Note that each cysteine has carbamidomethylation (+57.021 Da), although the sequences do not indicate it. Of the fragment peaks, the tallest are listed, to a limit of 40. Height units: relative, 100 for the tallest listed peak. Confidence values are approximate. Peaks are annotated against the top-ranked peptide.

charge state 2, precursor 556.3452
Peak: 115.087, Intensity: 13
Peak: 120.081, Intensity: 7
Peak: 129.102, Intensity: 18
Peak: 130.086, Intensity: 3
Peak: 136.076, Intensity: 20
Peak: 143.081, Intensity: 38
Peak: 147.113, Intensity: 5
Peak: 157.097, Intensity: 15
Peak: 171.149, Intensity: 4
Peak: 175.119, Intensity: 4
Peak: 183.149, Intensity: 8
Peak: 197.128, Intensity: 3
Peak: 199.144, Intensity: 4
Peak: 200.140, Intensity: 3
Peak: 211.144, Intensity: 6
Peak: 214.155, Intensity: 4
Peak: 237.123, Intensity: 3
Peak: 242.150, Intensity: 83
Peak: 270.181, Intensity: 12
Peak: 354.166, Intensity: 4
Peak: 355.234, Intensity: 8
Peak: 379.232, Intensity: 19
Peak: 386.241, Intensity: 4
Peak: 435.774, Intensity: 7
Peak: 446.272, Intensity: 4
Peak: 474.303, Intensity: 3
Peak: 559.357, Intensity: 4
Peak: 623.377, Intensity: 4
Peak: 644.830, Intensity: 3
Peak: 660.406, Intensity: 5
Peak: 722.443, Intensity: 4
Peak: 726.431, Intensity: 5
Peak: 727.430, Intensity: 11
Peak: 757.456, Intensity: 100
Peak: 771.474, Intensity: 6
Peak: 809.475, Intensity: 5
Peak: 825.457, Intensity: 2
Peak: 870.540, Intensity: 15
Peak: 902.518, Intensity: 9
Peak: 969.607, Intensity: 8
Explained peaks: 175.12 = y1, 446.27 = y4, 559.36 = y5, 660.41 = y6, 757.46 = y7, 379.23 = y7++, 870.54 = y8, 435.77 = y8++, 969.61 = y9, 143.08 = b1, 242.15 = b2, 355.23 = b3, 115.09 = a1, 214.16 = a2, 183.15 = internal-LP-CO, 211.14 = internal-LP
Candidate peptides:
1. (+43.01)-VVLPTLASLR [99%]
Chemical formula: C50H90N14O14
Calculated monoisotopic mass: 1110.6761 Da
Precursor mass error: -0.2 ppm
Explained intensity: 68%
Bonds covered: 7 of 9
Protein's organism: Homo sapiens
Neutral mass: 1110.676 Da
Stretches of unproven order: A7-L9

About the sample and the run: This sample is of Homo sapiens origin. Recorded for this sample: material: cells; strain: 143B.TK- and its rho0 derivative (mixed); method: SILAC labelling, Q Exactive; silac mix: rho0 cells versus parental 143B.TK- cells. Proteolysis: trypsin. Fragment ions were generated by HCD.